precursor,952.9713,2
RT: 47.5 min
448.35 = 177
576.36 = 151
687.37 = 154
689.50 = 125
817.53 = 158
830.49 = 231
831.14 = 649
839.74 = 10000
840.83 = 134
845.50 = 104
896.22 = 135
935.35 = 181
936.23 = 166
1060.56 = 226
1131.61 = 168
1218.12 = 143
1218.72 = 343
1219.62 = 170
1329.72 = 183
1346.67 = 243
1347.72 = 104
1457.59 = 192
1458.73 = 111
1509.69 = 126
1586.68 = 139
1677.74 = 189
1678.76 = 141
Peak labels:
y15^2 839.74
y11 1218.72
y12 1346.67
y15-H2O^2 830.49
y11 13C 1219.62
y5 576.36
y12 13C 1347.72
Peptide: NIPAYQSANEQLQEATK
Estimated probability: 0.99
Not ruled out: none
Monoisotopic mass: 1903.9276 Da
Error: +0.3 ppm
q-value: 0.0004
Measured neutral mass: 1903.928 Da

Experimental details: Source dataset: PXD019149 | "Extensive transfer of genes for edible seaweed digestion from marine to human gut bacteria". Organism: Bacteroides thetaiotaomicron. Bacteroides thetaiotaomicron strain 3731 was grown on seaweed-derived carrageenan or galactose as the sole carbon source, in triplicate. Soluble, secreted and membrane proteomes were enriched and analysed by LC-MS/MS to find proteins used in seaweed polysaccharide degradation. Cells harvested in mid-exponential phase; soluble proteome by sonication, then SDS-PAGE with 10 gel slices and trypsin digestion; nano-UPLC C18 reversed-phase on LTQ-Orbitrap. Sample conditions: strain: 3731. Digestion: trypsin. Acquisition: CID on LTQ Orbitrap Classic. Low-resolution MS/MS; allow 0.5 m/z on fragment masses.